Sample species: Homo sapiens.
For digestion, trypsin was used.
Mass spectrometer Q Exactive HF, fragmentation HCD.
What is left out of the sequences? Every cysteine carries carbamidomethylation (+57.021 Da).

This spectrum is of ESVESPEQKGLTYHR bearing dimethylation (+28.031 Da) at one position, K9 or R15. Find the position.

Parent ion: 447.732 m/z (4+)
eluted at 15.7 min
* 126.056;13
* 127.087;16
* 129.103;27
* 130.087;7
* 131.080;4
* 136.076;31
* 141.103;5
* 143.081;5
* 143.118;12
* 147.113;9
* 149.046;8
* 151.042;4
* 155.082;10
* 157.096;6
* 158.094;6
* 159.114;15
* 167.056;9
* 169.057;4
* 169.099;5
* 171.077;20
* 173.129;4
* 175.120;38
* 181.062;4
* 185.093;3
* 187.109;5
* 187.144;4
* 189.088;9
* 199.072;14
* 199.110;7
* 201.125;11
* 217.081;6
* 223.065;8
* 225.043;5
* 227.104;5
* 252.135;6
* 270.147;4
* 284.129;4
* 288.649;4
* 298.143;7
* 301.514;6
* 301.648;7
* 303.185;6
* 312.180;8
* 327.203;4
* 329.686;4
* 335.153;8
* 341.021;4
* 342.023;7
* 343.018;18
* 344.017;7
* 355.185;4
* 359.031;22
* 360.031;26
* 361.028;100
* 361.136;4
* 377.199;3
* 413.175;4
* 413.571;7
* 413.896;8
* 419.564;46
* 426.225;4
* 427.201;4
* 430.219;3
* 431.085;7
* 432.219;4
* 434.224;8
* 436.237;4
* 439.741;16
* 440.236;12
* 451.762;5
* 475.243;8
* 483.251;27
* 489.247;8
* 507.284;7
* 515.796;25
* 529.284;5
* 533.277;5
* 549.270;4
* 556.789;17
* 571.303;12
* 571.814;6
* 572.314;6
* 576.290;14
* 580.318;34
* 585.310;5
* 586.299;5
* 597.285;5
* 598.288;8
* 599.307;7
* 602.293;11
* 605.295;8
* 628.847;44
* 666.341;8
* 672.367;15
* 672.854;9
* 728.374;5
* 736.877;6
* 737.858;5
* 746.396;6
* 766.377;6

The fragment evidence, y(1) at 175.120, y(3) at 475.243 and y(4) at 576.290, agrees with K9 but not with R15. The location is K9: ESVESPEQK[Dimethyl]GLTYHR.

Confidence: 90%
Ions assigned: [(175.120, "y(1)"), (312.180, "y(2)"), (475.243, "y(3)"), (576.290, "y(4)"), (288.649, "y(4)++"), (746.396, "y(6)"), (451.762, "y(7)++"), (301.514, "y(7)+++"), (515.796, "y(8)++"), (580.318, "y(9)++"), (628.847, "y(10)++"), (419.564, "y(10)+++"), (672.367, "y(11)++"), (736.877, "y(12)++"), (217.081, "b(2)"), (158.094, "y(1)-NH3"), (728.374, "y(6)-H2O"), (507.284, "y(8)-NH3++"), (571.303, "y(9)-H2O++"), (199.072, "b(2)-H2O"), (298.143, "b(3)-H2O"), (598.288, "b(11)-NH3++"), (189.088, "a(2)"), (136.076, "imm. Y")]